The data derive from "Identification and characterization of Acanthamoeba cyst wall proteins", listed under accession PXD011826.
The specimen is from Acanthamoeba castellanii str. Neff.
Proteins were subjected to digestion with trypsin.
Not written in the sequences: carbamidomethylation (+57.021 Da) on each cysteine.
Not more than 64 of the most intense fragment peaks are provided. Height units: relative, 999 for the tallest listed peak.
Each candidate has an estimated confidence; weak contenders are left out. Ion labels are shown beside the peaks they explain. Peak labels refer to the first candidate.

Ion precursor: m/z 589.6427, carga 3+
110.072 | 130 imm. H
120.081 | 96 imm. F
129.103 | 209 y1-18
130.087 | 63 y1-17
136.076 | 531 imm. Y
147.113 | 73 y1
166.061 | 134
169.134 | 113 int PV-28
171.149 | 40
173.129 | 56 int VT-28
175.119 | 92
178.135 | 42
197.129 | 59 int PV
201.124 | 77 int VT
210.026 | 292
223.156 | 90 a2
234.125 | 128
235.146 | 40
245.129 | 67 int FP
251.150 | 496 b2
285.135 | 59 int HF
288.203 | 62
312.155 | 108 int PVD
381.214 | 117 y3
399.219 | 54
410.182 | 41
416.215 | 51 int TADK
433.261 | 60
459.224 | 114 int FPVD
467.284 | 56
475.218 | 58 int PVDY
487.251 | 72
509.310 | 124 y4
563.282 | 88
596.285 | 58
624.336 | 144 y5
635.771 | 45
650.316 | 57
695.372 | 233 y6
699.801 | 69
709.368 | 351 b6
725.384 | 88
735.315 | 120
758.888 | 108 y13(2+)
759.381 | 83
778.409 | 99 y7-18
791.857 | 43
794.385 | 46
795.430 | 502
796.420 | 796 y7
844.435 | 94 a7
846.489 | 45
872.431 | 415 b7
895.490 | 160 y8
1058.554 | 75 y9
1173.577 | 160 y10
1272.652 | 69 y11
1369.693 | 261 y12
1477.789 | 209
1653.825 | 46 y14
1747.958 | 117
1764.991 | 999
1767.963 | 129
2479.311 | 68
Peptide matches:
#1 LHFPVDYVTADKFSK	confident, 99%
PTMs: none
Elemental formula: C84H123N19O23
Error: +1.3 ppm
Matched intensity: 60%
Neutral mass: 1765.906 Da
Order not fixed by the main ion series: F13-S14